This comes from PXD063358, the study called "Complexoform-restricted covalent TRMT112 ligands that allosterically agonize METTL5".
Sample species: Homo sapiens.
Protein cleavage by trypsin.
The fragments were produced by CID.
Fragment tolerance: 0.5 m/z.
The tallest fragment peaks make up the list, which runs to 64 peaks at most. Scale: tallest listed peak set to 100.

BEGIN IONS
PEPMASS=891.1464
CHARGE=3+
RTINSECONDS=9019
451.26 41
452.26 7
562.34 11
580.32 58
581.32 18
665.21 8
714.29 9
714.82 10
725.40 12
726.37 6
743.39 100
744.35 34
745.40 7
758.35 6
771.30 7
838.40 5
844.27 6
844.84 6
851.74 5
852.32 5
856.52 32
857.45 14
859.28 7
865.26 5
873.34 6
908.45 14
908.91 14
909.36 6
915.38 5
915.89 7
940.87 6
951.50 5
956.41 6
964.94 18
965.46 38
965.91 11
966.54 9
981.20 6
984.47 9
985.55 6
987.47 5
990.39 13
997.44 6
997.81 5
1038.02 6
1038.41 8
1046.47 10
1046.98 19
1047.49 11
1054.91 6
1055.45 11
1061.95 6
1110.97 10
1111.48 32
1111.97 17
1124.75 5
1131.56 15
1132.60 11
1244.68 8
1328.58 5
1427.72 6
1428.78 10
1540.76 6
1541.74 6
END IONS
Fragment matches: {"y1": 451.26, "y2": 580.32, "y3": 743.39, "y4": 856.52, "y5": 984.47, "y6": 1131.56, "y7": 1244.68, "b12": 1328.58, "b13": 1427.72, "b13++": 714.82, "b14": 1540.76, "b16++": 908.91, "b17++": 965.46, "b18++": 1046.98, "b19++": 1111.48, "y2-H2O": 562.34, "y3-H2O": 725.40, "y4-H2O": 838.40, "y1 iso1": 452.26, "y2 iso1": 581.32, "y3 iso1": 744.35, "y4 iso1": 857.45, "y5 iso1": 985.55, "y6 iso1": 1132.60, "b14 iso1": 1541.74}
Peptide: VNHLYSDLSDALVIFQLYEK[+304.2071]
Chance of being right: 0.99
Modified residues: a TMTpro tag on K20 | Share of listed intensity explained: 63% | Protein: Plastin-2 (LCP1, P13796) | Taxon: Homo sapiens | Measured neutral mass: 2670.417 Da | Order not shown by the fragments: V1-L12